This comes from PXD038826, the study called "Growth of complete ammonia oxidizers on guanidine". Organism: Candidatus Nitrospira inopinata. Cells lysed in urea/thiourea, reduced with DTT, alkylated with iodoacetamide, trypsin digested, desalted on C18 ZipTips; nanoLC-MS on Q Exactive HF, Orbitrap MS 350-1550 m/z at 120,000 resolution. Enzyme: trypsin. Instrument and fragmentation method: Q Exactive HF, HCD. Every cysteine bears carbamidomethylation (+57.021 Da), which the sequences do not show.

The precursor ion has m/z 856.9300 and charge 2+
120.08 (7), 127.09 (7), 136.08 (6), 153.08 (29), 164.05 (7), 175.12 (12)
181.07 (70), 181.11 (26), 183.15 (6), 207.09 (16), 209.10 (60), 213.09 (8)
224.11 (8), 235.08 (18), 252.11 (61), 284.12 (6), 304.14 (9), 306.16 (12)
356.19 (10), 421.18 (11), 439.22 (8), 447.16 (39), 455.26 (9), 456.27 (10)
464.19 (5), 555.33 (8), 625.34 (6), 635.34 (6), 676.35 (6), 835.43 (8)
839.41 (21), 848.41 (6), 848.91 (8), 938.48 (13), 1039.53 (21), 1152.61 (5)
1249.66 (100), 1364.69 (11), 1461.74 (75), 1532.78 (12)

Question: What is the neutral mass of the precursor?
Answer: Subtract 1.00728 from the m/z and multiply the result by 2: 1711.845 Da.

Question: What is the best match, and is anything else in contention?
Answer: (carb)-HAPDPLTVYLQEMR (good, 90%)

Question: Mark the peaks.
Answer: 1249.66 = y10+, 1461.74 = y12+, 181.07 = b1+, 252.11 = b2+, 153.08 = a1+, 839.41 = y6+, 1039.53 = y8+, 938.48 = y7+, 306.16 = y2+, 1532.78 = y13+, 175.12 = y1+, 1364.69 = y11+, 224.11 = a2+, 848.91 = prec-NH3++ 13C, 213.09 = int(PD), 848.41 = prec-NH3++, 136.08 = Imm-Y, 625.34 = y10++, 284.12 = int(APD), 676.35 = y5+, 1152.61 = y9+, 464.19 = b4+

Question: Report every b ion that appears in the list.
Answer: b1, b2 and b4.

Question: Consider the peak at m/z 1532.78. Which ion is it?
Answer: m/z 1532.78 corresponds to y13+, i.e. the last 13 residues (APDPLTVYLQEMR), charge 1+.